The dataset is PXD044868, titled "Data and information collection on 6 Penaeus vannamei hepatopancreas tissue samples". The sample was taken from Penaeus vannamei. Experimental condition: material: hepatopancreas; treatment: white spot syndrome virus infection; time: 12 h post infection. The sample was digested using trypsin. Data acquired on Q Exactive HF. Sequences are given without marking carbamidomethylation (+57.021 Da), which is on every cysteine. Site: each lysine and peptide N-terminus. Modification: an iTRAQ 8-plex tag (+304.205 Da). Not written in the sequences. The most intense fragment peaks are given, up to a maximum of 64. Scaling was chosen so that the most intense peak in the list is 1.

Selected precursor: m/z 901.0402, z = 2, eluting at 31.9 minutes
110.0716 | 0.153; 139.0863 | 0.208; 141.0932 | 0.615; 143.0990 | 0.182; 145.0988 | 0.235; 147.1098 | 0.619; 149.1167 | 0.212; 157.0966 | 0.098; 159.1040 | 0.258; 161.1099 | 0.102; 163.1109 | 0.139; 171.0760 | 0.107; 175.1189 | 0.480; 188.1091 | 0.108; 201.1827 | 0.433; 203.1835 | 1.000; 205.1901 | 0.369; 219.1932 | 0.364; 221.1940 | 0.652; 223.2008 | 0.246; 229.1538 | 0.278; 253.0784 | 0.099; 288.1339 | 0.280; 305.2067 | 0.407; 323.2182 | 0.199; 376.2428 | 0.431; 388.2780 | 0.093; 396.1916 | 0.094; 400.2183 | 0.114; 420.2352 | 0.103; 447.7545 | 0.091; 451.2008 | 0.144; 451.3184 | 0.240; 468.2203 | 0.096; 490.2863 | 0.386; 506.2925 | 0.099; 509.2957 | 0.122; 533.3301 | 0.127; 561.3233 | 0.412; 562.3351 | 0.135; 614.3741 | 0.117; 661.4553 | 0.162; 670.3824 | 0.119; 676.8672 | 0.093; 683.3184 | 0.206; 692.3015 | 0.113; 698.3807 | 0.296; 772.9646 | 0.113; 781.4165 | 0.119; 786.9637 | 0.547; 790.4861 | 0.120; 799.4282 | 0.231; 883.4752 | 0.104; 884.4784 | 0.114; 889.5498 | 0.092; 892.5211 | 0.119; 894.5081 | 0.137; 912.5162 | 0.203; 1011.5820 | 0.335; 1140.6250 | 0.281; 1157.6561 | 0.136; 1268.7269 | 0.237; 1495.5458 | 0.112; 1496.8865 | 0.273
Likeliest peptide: ANAHTLVEKPL (99%)
Monoisotopic mass: 1800.0719 Da
Mass error: -3.4 ppm
Share of listed intensity explained: 35%
Bond coverage: 9 of 10
Organism: Penaeus vannamei
Peptide ends: one end was not made by the enzyme
Ions assigned:
110.0716	imm H
229.1538	y2
305.2067	cleaved tag
376.2428	b1
400.2183	b5(2+)
447.7545	b6-H2O(2+)
490.2863	b2
506.2925	b7(2+)
533.3301	a3
561.3233	b3
661.4553	y3
670.3824	a4
698.3807	b4
781.4165	b5-H2O
786.9637	b9(2+)
790.4861	y4
799.4282	b5
889.5498	y5
892.5211	p-NH3(2+)
894.5081	b6-H2O
912.5162	b6
1011.5820	b7
1140.6250	b8